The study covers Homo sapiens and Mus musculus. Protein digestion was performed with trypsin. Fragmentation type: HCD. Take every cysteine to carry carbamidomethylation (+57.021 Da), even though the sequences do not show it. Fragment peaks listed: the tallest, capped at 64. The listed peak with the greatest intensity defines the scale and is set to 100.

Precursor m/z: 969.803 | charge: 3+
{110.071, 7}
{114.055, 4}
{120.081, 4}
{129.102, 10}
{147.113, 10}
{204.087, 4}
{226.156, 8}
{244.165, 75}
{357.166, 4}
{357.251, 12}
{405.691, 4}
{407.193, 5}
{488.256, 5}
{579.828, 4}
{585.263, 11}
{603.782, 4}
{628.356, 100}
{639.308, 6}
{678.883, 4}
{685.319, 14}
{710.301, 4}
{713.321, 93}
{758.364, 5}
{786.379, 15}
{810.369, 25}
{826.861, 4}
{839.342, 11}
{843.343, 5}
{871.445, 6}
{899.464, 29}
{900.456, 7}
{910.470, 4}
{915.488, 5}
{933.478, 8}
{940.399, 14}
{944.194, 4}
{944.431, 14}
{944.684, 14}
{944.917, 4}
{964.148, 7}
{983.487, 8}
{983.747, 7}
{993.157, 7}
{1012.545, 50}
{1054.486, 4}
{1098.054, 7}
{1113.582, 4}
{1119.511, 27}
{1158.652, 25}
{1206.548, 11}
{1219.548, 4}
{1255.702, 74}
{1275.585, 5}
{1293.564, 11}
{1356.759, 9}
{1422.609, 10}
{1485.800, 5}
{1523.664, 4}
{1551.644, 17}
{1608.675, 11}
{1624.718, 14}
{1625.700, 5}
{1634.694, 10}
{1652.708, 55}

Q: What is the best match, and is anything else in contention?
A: {"[Acetyl]-AEGERQPPPDSSEETPPTTQNFIIPK": 0.99}

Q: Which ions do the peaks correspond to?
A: 114.055 is b1, 120.081 is F immonium, 129.102 is y1-H2O, 147.113 is y1, 226.156 is y2-H2O, 244.165 is y2, 357.166 is b6²⁺, 357.251 is y3, 405.691 is b7²⁺, 407.193 is internal PPPD, 579.828 is y10²⁺, 585.263 is b5, 603.782 is b11²⁺, 628.356 is y11²⁺, 639.308 is internal PPTTQN, 678.883 is y12²⁺, 713.321 is b6, 810.369 is b7, 826.861 is b15²⁺, 964.148 is p-NH3³⁺, 1098.054 is y20²⁺, 1119.511 is b10, 1158.652 is y10, 1206.548 is b11, 1219.548 is b22²⁺, 1255.702 is y11, 1293.564 is b12, 1356.759 is y12, 1422.609 is b13, 1485.800 is y13, 1523.664 is a14, 1551.644 is b14, 1624.718 is a15, 1634.694 is b15-H2O, 1652.708 is b15